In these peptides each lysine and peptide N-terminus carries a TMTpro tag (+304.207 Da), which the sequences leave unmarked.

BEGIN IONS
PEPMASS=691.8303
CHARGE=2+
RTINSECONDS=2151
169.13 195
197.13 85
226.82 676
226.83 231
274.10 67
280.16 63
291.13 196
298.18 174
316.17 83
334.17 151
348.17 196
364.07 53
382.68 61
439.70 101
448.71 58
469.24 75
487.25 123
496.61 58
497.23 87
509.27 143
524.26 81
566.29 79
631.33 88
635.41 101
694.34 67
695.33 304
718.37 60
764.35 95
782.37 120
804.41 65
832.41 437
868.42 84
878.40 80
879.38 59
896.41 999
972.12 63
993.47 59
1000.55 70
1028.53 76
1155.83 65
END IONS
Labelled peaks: internal PV-CO (169.13); internal PV (197.13); y(3)-NH3 (274.10); internal PVT-H2O (280.16); y(3) (291.13); internal PVT (298.18); y(5)-H2O (469.24); y(5) (487.25); b(2) (509.27); b(3) (566.29); b(4)-CH4SO (631.33); b(4) (695.33); b(5)-CH4SO (718.37); b(5)-H2O (764.35); b(5) (782.37); b(6)-CH4SO (832.41); a(6) (868.42); b(6)-H2O (878.40); b(6)-NH3 (879.38); b(6) (896.41); b(7) (993.47); b(8)-CH4SO (1028.53)
Best match: GM(+15.99)GESNPVTGN, confident
Modified residues: oxidation on M2
Formula: C49[13C]7H92N14[15N]2O22S
Theoretical neutral mass: 1381.6468 Da
Precursor error: -0.6 ppm
Explained intensity: 62%
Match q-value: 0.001
Residues the ladder does not order: G1-M2, T9-N11

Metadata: The protein sample was treated with trypsin for digestion. Measurements were performed with Orbitrap Fusion Lumos as the instrument.